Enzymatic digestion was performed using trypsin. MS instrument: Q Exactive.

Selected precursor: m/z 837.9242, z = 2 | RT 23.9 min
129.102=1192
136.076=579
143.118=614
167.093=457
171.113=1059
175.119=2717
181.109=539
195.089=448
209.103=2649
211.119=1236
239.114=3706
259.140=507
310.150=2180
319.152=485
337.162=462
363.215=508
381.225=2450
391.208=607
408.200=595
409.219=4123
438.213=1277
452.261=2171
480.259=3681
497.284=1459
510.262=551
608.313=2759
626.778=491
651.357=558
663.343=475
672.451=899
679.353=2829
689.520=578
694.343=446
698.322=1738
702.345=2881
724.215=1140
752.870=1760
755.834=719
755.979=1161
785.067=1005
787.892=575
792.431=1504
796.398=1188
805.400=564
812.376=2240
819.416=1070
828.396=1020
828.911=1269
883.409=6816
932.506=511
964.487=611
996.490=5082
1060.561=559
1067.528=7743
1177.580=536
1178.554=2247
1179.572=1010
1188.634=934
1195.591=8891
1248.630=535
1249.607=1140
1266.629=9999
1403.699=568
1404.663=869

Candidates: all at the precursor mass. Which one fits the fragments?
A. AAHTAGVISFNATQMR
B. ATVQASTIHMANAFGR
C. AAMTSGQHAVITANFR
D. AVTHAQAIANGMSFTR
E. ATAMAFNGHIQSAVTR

AVTHAQAIANGMSFTR, labeled D. Matches among the b and y ions: 3 for A, 3 for B, 3 for C, 18 for D and 1 for E.

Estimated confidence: 99%
Peaks accounted for: 175.119 y1+, 510.262 y4+, 698.322 y6+, 812.376 y7+, 883.409 y8+, 996.490 y9+, 1067.528 y10+, 1195.591 y11+, 1266.629 y12+, 1403.699 y13+, 702.345 y13++, 752.870 y14++, 171.113 b2+, 409.219 b4+, 480.259 b5+, 608.313 b6+, 679.353 b7+, 792.431 b8+, 259.140 y2-NH3+, 1177.580 y11-H2O+, 1178.554 y11-NH3+, 1248.630 y12-H2O+, 1249.607 y12-NH3+, 391.208 b4-H2O+, 143.118 a2+, 381.225 a4+, 452.261 a5+, 651.357 a7+, 828.911 prec-H2O++, 181.109 internal-HA-CO, 209.103 internal-HA, 211.119 internal-TH-CO, 239.114 internal-TH, 310.150 internal-THA, 337.162 internal-HAQ, 408.200 internal-HAQA